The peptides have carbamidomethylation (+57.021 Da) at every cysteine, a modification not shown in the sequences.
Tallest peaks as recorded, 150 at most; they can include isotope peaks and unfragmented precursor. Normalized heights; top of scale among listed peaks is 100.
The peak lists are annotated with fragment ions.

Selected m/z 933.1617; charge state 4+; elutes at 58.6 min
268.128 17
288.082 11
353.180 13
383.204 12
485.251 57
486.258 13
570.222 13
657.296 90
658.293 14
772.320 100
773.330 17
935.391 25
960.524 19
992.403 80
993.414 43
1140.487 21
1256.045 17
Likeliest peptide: none found
Measured neutral mass: 3728.618 Da

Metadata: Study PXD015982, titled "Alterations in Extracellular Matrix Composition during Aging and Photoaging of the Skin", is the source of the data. Sample organism: Homo sapiens. Cryo-milled skin was extracted step-wise into a cellular fraction (NaCl/CHAPS), a soluble ECM fraction (chaotrope) and an insoluble ECM fraction (CNBr digest). Each fraction was digested by FASP with trypsin and analysed by nanoLC C18 120-min gradient on an LTQ Orbitrap Velos with top-20 CID. The sample: material: skin, inner arm (sun-protected); extract: insoluble ECM fraction (CNBr digest). Peptides were generated by digestion with trypsin. The spectra were recorded on LTQ Orbitrap Velos.